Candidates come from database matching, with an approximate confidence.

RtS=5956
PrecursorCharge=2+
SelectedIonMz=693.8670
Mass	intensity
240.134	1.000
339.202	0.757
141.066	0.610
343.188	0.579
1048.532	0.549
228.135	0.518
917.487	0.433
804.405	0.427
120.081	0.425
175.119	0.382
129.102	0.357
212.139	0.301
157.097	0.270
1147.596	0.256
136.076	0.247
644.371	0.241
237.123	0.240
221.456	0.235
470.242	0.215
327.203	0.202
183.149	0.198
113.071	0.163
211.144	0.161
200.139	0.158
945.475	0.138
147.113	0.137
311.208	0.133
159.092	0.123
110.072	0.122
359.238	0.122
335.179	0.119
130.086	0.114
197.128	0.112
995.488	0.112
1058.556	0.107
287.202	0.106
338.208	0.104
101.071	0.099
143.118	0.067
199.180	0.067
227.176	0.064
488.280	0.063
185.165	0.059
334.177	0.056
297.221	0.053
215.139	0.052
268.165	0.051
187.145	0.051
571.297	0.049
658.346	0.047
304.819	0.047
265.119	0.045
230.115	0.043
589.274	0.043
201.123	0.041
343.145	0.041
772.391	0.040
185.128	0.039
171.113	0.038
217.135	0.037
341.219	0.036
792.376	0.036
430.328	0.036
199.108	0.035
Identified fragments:
y1 +R: 175.119
y3 +AI: 359.238
y4 +E: 488.280
y6 +GV: 644.371
y7 +C(cam): 804.405
y8 +L: 917.487
y9 +M: 1048.532
y10 +V: 1147.596
b1 +(carb)-P: 141.066
b2 +V: 240.134
b3 +V: 339.202
b4 +M: 470.242
a1: 113.071
a2: 212.139
a3: 311.208
int GV-CO: 129.102
int GV: 157.097
int AI: 185.128
Ranking:
  (carb)-PVVMLC(cam)GVEAIR [99%]
Formula: C59H103N17O17S2 | Calculated mass: 1385.7159 Da | Error: +2.5 ppm | Protein match: Cytochrome P450 2B6 (CYP2B6, P20813) | Taxon: Homo sapiens | Neutral mass: 1385.719 Da

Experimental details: The sample was taken from Homo sapiens. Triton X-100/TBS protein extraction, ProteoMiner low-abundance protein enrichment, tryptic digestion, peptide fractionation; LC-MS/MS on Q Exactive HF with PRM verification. The sample: material: liver tissue; method: LC-MS/MS, Q Exactive HF. Proteins were cut into peptides with trypsin. Fragmented by HCD.